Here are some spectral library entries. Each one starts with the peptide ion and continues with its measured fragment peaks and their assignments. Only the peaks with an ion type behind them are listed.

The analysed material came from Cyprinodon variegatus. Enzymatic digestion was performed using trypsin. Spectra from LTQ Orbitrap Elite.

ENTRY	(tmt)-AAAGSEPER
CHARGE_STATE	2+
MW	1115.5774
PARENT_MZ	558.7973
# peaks
102.055(6.0) <immonium E>
112.087(6.9) <immonium R-NH3>
158.093(7.3) <y1-NH3>
175.119(70.8) <y1>
230.170(48.7) <intact tag>
273.213(11.7) <a1>
287.136(7.2) <y2-NH3>
301.208(10.8) <b1>
344.250(7.2) <a2>
372.245(15.0) <b2>
383.204(9.8) <y3-H2O>
384.188(32.9) <y3-NH3>
401.215(40.6) <y3>
443.280(6.0) <b3>
500.303(20.9) <b4>
569.325(8.1) <b5-H2O>
587.336(31.7) <b5>
688.384(14.6) <a6>
698.366(5.7) <b6-H2O>
716.377(41.9) <b6>
745.345(6.2) <y7>
816.382(7.9) <y8>
1116.585(100.0) <parent>
$$$$
Probability: 99%